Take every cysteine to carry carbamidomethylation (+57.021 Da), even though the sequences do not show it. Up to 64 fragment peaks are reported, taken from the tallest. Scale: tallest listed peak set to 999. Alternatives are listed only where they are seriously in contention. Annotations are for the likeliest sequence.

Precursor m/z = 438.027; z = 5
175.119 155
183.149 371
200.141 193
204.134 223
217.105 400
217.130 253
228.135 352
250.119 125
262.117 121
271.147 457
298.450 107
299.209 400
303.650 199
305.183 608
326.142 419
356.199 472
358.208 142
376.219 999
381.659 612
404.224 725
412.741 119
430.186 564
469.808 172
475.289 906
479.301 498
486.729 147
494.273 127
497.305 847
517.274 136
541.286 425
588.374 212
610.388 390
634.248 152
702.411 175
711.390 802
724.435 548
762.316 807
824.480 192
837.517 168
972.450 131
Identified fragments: 175.119: y1 | 404.224: y4 | 541.286: y5 | 271.147: y5 2+ | 711.390: y7 | 356.199: y7 2+ | 824.480: y8 | 412.741: y8 2+ | 494.273: y9 2+ | 634.248: b6 | 762.316: b7 | 381.659: b7 2+ | 430.186: b8 2+ | 972.450: b9 | 486.729: b9 2+
Candidate: AGHHCAQPLINYLGLHSAAR
Assignment confidence: secure
Theoretical neutral mass: 2185.0963 Da; Backbone bonds with an ion: 10 of 19; Protein: Cysteine desulfurase (IGS65_006575, A0AAX1K0X7); Position in protein: 360-379; Organism: Streptococcus mutans

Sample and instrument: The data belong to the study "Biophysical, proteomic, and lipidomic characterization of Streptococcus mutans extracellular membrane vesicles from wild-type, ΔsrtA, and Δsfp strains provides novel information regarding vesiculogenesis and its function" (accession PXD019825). The sample originates from Streptococcus mutans serotype C. Experimental condition: material: cytoplasmic membrane; medium: Terleckyj defined medium; genotype: srtA deletion. For digestion, trypsin was used. Instrument = Q Exactive HF.